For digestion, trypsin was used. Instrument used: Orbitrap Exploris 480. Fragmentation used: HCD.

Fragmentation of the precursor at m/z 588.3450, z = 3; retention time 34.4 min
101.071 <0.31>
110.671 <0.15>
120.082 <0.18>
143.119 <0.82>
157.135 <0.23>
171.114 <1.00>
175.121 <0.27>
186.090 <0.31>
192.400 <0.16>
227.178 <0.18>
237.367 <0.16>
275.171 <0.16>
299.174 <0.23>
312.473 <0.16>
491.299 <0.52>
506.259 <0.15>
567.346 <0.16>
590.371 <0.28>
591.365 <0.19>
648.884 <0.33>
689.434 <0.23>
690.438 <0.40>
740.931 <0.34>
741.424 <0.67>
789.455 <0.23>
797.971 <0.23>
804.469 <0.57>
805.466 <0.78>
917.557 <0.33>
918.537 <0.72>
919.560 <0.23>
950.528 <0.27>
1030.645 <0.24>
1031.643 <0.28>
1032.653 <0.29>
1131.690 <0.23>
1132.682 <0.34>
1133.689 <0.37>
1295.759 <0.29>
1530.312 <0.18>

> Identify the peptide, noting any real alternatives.
VALGQYTLLDVVSTKR
Confidence in the match: almost certain

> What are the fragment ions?
immonium Q at 101.071; a2 at 143.119; b2 at 171.114; y1 at 175.121; internal-LGQ at 299.174; y4 at 491.299; y5 at 590.371; y6 at 689.434; y7 at 804.469; y8 at 917.557; y9 at 1030.645; y9 13C at 1031.643; y9 13C2 at 1032.653; y10 at 1131.690

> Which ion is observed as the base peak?
The peak at m/z 171.114 is b2: the first 2 residues (VA), charge 1+.

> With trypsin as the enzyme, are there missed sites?
1 left uncut: after K15.